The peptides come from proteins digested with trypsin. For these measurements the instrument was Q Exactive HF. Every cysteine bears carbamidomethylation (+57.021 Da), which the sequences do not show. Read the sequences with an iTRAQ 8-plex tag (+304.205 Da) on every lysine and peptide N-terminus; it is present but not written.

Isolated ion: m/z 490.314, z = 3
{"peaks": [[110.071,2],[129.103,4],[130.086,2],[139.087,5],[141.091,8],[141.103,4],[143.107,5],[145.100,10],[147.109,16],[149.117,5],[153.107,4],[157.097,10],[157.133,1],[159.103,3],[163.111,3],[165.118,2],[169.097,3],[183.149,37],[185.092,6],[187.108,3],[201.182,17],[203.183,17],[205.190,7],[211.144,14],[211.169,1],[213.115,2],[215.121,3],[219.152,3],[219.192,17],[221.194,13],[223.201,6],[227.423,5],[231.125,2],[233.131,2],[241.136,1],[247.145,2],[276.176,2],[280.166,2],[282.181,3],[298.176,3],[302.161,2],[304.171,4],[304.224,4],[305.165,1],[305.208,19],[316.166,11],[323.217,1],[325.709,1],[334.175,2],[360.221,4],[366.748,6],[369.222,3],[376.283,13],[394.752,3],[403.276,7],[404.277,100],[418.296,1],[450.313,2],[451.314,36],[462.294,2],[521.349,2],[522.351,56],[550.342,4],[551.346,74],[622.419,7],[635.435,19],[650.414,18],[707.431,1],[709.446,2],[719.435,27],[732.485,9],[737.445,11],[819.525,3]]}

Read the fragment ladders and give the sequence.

The neutral mass is 1467.920 Da for the 3+ precursor at m/z 490.314.

The y series is read from the C-terminus and starts from water plus a proton (19.018):
y1 451.314: +432.296 = K(+304.21)
y2 522.351: +71.037 = A
y3 635.435: +113.084 = L/I
y4 732.485: +97.050 = P
y5 819.525: +87.040 = S
Between the last y ion and the whole peptide (MH+): 649.40 = an unresolved gap

Starting from a proton (1.007), the b series reads from the N-terminus:
b1 404.277: +403.270 = V with the terminal +304.21
b2 551.346: +147.069 = F
b3 650.414: +99.068 = V
b4 737.445: +87.031 = S

Match: VFVSPLAK, calculated mass 1467.927 Da. Caveat: nothing in these steps tells L from I.

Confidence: firm
Peak assignments: 404.277 (b1), 551.346 (b2), 522.351 (y2), 183.149 (int. PL-CO), 451.314 (y1), 719.435 (b4-H2O), 635.435 (y3), 305.208 (whole tag), 650.414 (b3), 211.144 (int. PL), 376.283 (a1), 737.445 (b4), 316.166 (int. FVS-H2O), 157.097 (int. SP-CO), 732.485 (y4), 622.419 (a3), 185.092 (int. SP), 366.748 (y4²⁺), 169.097 (int. VS-H2O), 819.525 (y5), 282.181 (int. PLA), 298.176 (int. SPL), 187.108 (int. VS), 247.145 (int. FV), 709.446 (a4), 280.166 (int. SPL-H2O), 334.175 (int. FVS)